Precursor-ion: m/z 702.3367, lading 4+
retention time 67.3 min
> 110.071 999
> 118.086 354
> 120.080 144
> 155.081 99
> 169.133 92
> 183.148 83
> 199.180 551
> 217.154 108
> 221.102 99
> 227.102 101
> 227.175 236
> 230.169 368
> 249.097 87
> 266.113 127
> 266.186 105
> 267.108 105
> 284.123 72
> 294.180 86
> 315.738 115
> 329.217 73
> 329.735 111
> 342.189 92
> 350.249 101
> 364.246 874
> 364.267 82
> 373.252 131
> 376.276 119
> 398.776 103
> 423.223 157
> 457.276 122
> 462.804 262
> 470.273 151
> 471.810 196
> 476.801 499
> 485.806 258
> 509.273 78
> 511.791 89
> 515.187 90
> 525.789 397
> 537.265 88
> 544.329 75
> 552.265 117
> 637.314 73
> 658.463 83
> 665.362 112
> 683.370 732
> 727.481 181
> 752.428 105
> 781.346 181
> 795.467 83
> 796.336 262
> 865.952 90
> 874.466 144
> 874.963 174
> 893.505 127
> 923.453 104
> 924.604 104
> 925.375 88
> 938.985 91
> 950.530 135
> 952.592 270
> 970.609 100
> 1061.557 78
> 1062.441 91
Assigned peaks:
imm. H 110.071
b3-H3PO4++ 364.246
b5-H3PO4++ 476.801
b5++ 525.789
whole tag 230.169
y1 118.086
b5-H3PO4 952.592
b3-H3PO4 727.481
b12-H3PO4++ iso1 874.963
int(PPVE) 423.223
b12-H3PO4++ 874.466
imm. F 120.080
int(PPVEE) 552.265
b2++ 329.735
y2 217.154
b10-H3PO4++ 752.428
b12++ 923.453
b13-H3PO4++ 938.985
int(HFDD) 515.187
int(PPV) 294.180
b2 658.463
Leading candidate: (+229.16)-AK(+229.16)S(+79.97)PQPPVEEEDEHFDDTVV
Certainty: strong
Modifications: a TMT 6/10/11-plex tag on the N-terminus, a TMT 6/10/11-plex tag on K2 and phosphorylation on S3
Formula: C114[13C]8H187N26[15N]2O45P
Mass error: +0.9 ppm
Source protein: Heterogeneous nuclear ribonucleoprotein U (HNRNPU, Q00839)
Location: 269-288
Organism: Homo sapiens
Observed mass: 2805.318 Da
Specificity: one end was not made by the enzyme
Order not shown by the fragments: A1-K2, S3-Q5, P6-D12, E13-T18

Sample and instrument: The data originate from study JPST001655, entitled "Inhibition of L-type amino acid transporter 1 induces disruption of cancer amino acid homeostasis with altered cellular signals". Taxonomy: Homo sapiens. Protease used: trypsin. Spectra from Q Exactive.